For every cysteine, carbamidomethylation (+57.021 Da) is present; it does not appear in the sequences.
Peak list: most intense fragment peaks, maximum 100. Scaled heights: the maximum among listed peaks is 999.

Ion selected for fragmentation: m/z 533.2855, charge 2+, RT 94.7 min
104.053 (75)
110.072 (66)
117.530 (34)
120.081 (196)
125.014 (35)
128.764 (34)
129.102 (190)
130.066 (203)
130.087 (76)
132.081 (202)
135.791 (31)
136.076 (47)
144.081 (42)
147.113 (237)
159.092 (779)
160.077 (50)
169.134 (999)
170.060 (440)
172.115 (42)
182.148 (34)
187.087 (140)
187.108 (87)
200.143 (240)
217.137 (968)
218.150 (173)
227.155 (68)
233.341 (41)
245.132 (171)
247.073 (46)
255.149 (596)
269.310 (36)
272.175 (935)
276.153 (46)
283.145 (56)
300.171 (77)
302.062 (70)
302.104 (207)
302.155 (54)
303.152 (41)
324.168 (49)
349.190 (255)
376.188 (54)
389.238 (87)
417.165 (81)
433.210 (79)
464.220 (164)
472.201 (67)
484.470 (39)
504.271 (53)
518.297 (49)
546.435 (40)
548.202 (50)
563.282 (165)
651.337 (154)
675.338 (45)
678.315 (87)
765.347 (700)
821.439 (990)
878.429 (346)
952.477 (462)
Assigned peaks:
m/z 147.113: y1 +K
m/z 276.153: y2 +E
m/z 389.238: y3 +L
m/z 504.271: y4 +D
m/z 651.337: y5 +F
m/z 821.439: y7 +GL
m/z 952.477: y8 +M
m/z 245.132: b2 +IM
m/z 302.155: b3 +G
m/z 129.102: y1-H2O
m/z 130.087: y1-NH3
m/z 217.137: a2
m/z 376.188: internal-LFD
m/z 433.210: internal-GLFD
m/z 104.053: immonium M
m/z 120.081: immonium F
Interpretation: IMGLFDLEK
Reliability: near certain
Formula: C49H80N10O14S; Calculated monoisotopic mass: 1064.5576 Da; Precursor error: -1.1 ppm; Share of listed intensity explained: 33%; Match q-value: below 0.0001; Observed mass: 1064.556 Da; Residues the ladder does not order: none

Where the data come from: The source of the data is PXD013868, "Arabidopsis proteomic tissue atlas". Source organism: Arabidopsis thaliana. Recorded for this sample: strain: Columbia-0; genotype: wild type. Proteins were proteolysed with trypsin. Acquired on Q Exactive HF with HCD.